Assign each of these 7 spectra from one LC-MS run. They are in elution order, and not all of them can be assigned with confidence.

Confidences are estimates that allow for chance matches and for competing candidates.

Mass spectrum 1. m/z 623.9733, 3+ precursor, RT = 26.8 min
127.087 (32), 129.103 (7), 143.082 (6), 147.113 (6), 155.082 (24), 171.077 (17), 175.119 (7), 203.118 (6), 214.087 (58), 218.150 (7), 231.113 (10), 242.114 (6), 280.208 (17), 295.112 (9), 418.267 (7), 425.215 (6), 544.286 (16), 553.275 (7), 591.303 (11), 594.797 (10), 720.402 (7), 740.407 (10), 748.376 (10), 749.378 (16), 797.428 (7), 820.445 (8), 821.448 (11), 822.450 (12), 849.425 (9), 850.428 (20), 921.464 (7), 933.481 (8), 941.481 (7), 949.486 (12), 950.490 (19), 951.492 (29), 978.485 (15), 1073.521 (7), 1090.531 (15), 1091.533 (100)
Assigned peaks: y(2)+ +VR[+6.0201] at 280.208, y(6)+ at 740.407, y(7)+ +G at 797.428, y(9)+ +GS at 941.481, b(4)+ at 425.215, b(5)+ +Q at 553.275
First choice: HTSVQTTSSGSGPFTDVR[+6.0201]
ID confidence: 0.90
PTMs: a heavy SILAC label on R18
Theoretical neutral mass: 1868.8960 Da
Precursor error: +1.1 ppm
Precursor neutral mass: 1868.898 Da
Residues the ladder does not order: H1-V4, T6-S9, G10-S11, P13-D16, V17-R18

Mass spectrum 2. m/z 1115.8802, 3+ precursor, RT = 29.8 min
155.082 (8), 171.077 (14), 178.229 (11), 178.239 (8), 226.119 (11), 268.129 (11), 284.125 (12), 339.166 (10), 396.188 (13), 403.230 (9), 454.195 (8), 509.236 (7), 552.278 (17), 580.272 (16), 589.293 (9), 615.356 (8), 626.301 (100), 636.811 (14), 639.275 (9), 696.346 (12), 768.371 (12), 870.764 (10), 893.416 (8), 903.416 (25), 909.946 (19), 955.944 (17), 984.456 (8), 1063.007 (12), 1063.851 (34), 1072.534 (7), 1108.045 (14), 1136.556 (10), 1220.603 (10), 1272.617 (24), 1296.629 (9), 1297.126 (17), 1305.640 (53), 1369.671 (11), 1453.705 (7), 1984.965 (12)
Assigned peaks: y(6)+ at 626.301, y(14)++ at 696.346, y(18)++ at 909.946, y(22)++ at 1108.045, y(23)++ +G at 1136.556, y(25)++ +PA at 1220.603, y(27)++ +P[+15.9949]G at 1305.640, y(29)++ +GA at 1369.671, y(31)++ +PA at 1453.705, y(34)+++ +P[+15.9949]P[+15.9949]G at 1063.851, y(27)-H2O++ at 1296.629, y(27)-NH3++ at 1297.126, int. GP at 155.082, int. GP[+15.9949] at 171.077, int. GPA at 226.119, int. P[+15.9949]GP at 268.129, int. GP[+15.9949]P[+15.9949] at 284.125, int. P[+15.9949]GPA at 339.166, int. P[+15.9949]GPAG at 396.188, int. P[+15.9949]P[+15.9949]GPAG at 509.236
First choice: VGP[+15.9949]P[+15.9949]GPAGAP[+15.9949]GPAGPLGEP[+15.9949]GKEGPP[+15.9949]GLRGDP[+15.9949]GSHGR
ID confidence: 0.35
Precursor neutral mass: 3344.619 Da

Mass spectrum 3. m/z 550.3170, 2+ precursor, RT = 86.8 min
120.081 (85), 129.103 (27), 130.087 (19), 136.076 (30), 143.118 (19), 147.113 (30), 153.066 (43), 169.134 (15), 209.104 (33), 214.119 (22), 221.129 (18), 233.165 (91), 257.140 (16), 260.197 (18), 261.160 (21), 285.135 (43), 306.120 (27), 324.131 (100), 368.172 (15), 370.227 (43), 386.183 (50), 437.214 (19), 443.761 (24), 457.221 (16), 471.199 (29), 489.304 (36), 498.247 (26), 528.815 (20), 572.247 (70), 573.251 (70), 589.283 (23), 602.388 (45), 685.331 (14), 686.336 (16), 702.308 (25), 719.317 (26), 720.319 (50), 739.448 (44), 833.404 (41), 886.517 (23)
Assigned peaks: y(1)+ +K at 147.113, y(2)+ +I at 260.197, y(4)+ +TQ at 489.304, y(5)+ +L at 602.388, y(6)+ +H at 739.448, y(6)++ at 370.227, y(7)+ +F at 886.517, y(7)++ at 443.761, b(2)+ +[+43.0058]-GI at 214.119, b(4)+ +FH at 498.247, y(1)-H2O+ at 129.103, y(1)-NH3+ at 130.087, immonium F at 120.081
First choice: [+43.0058]-GIFHLTQIK
ID confidence: 0.85
PTMs: carbamylation on the N-terminus
Theoretical neutral mass: 1098.6186 Da
Precursor error: +0.8 ppm
Precursor neutral mass: 1098.619 Da
Residues the ladder does not order: G1-I2, T6-Q7

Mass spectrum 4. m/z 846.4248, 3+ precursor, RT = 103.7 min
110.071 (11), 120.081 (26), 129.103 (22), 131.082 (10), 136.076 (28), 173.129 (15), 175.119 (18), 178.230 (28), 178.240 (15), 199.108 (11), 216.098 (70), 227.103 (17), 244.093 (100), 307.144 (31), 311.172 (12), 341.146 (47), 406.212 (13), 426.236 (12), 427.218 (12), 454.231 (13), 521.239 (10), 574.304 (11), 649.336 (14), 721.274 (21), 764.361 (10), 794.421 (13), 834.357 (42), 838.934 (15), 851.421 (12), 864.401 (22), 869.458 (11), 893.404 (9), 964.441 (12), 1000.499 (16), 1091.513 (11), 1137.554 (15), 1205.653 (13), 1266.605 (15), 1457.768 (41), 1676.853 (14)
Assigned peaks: y(7)+ at 869.458, y(8)+ +M at 1000.499, y(9)+ +H at 1137.554, y(14)+ at 1676.853, y(14)++ at 838.934, immonium H at 110.071, immonium F at 120.081, immonium Y at 136.076
First choice: IQGGYENVPTIDIHMNQIGFER[+6.0201]
ID confidence: 0.60
Precursor neutral mass: 2536.253 Da

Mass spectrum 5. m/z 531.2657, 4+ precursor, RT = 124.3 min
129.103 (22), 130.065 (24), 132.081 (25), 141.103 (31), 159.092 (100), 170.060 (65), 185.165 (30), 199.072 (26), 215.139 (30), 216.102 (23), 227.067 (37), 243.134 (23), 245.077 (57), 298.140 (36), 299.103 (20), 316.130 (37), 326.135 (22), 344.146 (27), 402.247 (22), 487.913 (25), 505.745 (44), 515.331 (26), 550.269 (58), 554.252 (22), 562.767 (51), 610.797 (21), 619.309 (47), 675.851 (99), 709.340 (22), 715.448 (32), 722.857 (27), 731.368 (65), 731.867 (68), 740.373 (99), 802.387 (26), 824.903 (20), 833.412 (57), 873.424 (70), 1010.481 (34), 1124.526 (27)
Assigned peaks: y(6)+ at 802.387, y(7)+ +A at 873.424, y(8)+ +H at 1010.481, y(8)++ at 505.745, y(9)+ +N at 1124.526, y(9)++ at 562.767, y(10)++ +L at 619.309, y(11)++ +L at 675.851, y(12)++ +E at 740.373, y(13)++ +W at 833.412, b(2)+ +ED at 245.077, b(3)+ +V at 344.146, y(1)-H2O+ at 129.103, y(9)-NH3++ at 554.252, y(10)-NH3++ at 610.797, y(12)-H2O++ at 731.368, y(13)-NH3++ at 824.903, b(2)-H2O+ at 227.067, b(3)-H2O+ at 326.135, int. EL-CO at 215.139, int. EL at 243.134, int. WE at 316.130, immonium W at 159.092, y(12)-H2O++ 13C at 731.867
First choice: EDVIWELLNHAQEH[+57.0215]FGK
ID confidence: 0.60
Also possible: EDVIWELLNHAQE[+57.0215]HFGK 0.10
The site of the modification is ambiguous.
Precursor neutral mass: 2121.034 Da

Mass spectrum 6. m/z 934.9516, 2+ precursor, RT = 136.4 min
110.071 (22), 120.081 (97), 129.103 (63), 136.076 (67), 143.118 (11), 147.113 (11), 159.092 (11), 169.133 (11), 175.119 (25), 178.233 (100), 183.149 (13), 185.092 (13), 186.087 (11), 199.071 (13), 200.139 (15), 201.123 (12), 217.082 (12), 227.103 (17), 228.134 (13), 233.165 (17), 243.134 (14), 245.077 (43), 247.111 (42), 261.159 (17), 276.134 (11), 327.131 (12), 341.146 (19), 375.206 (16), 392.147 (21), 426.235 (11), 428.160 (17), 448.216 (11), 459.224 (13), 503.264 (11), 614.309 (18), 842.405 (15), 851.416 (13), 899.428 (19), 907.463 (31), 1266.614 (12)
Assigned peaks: y(1)+ +R at 175.119, y(6)+ at 614.309, y(9)+ +GPM at 899.428, b(3)+ +AGG at 186.087
First choice: AGGAQLGVM[+57.0215]QGPMGPMGPR
ID confidence: 0.20
Also possible: [+57.0215]-AGGAQLGVMQGPMGPMGPR 0.10
The site of the modification is ambiguous.
Precursor neutral mass: 1867.889 Da

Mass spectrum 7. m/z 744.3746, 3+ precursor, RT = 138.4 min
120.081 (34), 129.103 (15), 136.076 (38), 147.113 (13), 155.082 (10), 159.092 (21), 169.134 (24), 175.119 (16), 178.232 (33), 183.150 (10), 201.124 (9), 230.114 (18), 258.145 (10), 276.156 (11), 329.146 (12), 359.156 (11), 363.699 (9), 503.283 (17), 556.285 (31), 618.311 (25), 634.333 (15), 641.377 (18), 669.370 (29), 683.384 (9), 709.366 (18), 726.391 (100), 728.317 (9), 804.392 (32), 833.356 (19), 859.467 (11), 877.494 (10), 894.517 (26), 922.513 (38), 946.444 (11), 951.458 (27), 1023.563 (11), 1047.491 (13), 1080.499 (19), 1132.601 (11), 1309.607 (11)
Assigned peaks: y(1)+ +K at 147.113, y(2)+ +E at 276.156, y(4)+ +NL at 503.283, y(5)+ +D at 618.311, y(6)+ +W at 804.392, y(7)+ +F at 951.458, y(8)+ +E at 1080.499, y(10)+ +TQ at 1309.607, b(4)+ at 556.285, b(5)+ +L at 669.370, b(6)+ +G at 726.391, b(6)++ at 363.699, b(8)+ +PV at 922.513, b(9)+ +T at 1023.563, y(1)-H2O+ at 129.103, y(2)-H2O+ at 258.145, b(6)-NH3+ at 709.366, a(5)+ at 641.377, a(8)+ at 894.517, int. GP at 155.082, int. VT at 201.124, int. TQ at 230.114, int. TQE at 359.156, immonium F at 120.081, immonium W at 159.092
First choice: [+43.0058]-VREQLGPVTQEFWDNLEK
ID confidence: 0.85
PTMs: carbamylation on the N-terminus
Theoretical neutral mass: 2230.1018 Da
Precursor error: +0.1 ppm
Precursor neutral mass: 2230.102 Da
Residues the ladder does not order: V1-Q4, P7-V8, N15-L16

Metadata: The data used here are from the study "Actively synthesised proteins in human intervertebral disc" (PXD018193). The biological source of the sample is Homo sapiens. Experimental condition: material: nucleus pulposus; clinical group: adolescent idiopathic scoliosis (young, non-degenerated); treatment: ex vivo explant culture with heavy arginine and lysine in hypoxia (1% oxygen); time: 7 days; medium: arginine- and lysine-free alpha-MEM with 10% dialysed FBS, Arg6 and Lys4. Digest: trypsin. MS instrument: Orbitrap Fusion Lumos | fragmentation: HCD.